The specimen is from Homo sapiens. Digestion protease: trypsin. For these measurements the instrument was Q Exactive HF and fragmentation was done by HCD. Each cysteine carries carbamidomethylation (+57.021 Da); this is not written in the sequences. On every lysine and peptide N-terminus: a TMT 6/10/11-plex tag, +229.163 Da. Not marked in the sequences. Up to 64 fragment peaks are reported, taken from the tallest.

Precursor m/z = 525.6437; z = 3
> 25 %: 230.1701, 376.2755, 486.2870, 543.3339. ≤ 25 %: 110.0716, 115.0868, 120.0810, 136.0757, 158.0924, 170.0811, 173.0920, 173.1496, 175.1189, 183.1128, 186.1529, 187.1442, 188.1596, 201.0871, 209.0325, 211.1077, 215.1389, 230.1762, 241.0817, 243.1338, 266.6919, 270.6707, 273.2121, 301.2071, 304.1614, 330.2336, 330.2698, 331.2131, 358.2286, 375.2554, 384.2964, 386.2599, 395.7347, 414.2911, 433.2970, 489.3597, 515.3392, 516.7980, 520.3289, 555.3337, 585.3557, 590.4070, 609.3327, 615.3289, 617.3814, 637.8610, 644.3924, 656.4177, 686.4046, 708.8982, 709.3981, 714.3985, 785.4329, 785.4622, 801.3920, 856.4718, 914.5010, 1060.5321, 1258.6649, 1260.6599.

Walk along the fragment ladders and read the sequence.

The precursor sits at m/z 525.6437 with charge 3+, so the neutral mass is 1573.909 Da.

y ions read from the C-terminal end; the starting point is water plus a proton (19.018):
y1 376.2755: +357.2577 = K(+229.16)
y2 489.3597: +113.0842 = L/I
y3 590.4070: +101.0473 = T
From the final y ion to the full peptide (MH+): 984.51 = an unassigned stretch

b series | from N-terminus | start H+ (1.007):
b1 358.2286: +357.2213 = Q with the terminal +229.16
b2 486.2870: +128.0584 = Q
b3 585.3557: +99.0687 = V
b4 714.3985: +129.0428 = E
b5 785.4329: +71.0344 = A
b6 856.4718: +71.0389 = A

Joining the ladders at b 856.4718 and y 590.4070: 129.05 = E

So the match is QQVEAAETIK, and its mass works out to 1573.908 Da. Telling L from I takes more than these masses.

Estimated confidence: 99%
Assigned peaks: 230.1701: cleaved tag, 376.2755: y1, 486.2870: b2, 714.3985: b4, 358.2286: b1, 585.3557: b3, 489.3597: y2, 590.4070: y3, 785.4329: b5, 856.4718: b6, 330.2336: a1, 686.4046: a4